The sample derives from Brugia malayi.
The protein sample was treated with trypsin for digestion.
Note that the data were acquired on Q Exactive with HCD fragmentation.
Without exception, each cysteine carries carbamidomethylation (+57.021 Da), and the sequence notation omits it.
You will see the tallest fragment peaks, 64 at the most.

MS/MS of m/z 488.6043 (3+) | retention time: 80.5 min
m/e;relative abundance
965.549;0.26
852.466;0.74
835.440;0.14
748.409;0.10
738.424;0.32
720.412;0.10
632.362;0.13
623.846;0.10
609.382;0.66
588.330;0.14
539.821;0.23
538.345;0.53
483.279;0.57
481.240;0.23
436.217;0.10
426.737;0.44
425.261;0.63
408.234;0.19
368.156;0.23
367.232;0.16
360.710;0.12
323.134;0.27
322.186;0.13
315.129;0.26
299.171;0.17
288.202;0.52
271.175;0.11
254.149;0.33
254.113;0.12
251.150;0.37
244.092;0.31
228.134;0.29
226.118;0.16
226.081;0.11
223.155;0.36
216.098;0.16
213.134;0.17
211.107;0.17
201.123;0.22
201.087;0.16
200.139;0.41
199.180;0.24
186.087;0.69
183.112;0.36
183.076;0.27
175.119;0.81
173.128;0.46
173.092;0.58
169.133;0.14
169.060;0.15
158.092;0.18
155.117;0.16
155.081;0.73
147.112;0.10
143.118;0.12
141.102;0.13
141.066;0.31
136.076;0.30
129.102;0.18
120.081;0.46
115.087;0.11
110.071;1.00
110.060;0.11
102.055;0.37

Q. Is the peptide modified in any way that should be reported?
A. No reportable modification.

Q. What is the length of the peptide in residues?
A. 13 residues.

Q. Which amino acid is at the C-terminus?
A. It is arginine (R).

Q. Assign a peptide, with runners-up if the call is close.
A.
#1 EAANLLNEALHIR, 99%

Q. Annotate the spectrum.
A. 110.071 -> immonium H; 175.119 -> y(1); 852.466 -> y(7); 186.087 -> internal AN; 609.382 -> y(5); 425.261 -> y(3); 173.092 -> a(2); 483.279 -> y(8)^2; 538.345 -> y(4); 288.202 -> y(2); 426.737 -> y(7)^2; 200.139 -> internal NL-CO; 102.055 -> a(1); 251.150 -> internal LH; 223.155 -> internal LH-CO; 738.424 -> y(6); 244.092 -> internal NE; 228.134 -> internal NL; 183.076 -> b(2)-H2O; 965.549 -> y(8); 315.129 -> internal NEA; 368.156 -> b(4)-H2O; 539.821 -> y(9)^2; 481.240 -> b(5)-H2O; 408.234 -> y(3)-NH3; 158.092 -> y(1)-NH3; 299.171 -> internal ANL; 213.134 -> y(3)^2; 216.098 -> internal NE-CO; 201.087 -> b(2); 835.440 -> y(7)-NH3; 588.330 -> y(10)-NH3^2; 322.186 -> internal ALH; 632.362 -> y(11)^2; 254.113 -> b(3)-H2O; 360.710 -> y(6)-H2O^2; 226.081 -> internal NE-H2O; 271.175 -> y(2)-NH3; 623.846 -> y(11)-NH3^2; 720.412 -> y(6)-H2O

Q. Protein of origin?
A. Kinesin light chain (Bm2299, A0A1P6BTS5), residues 266 to 278 (not unique: other genes encoding it, 2).

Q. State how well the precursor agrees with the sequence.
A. The theoretical value, m/z 488.6037, yields a relative error of +1.3 ppm.

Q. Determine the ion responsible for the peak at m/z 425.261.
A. Peak m/z 425.261 -> y(3): the last 3 residues (HIR), charge 1+.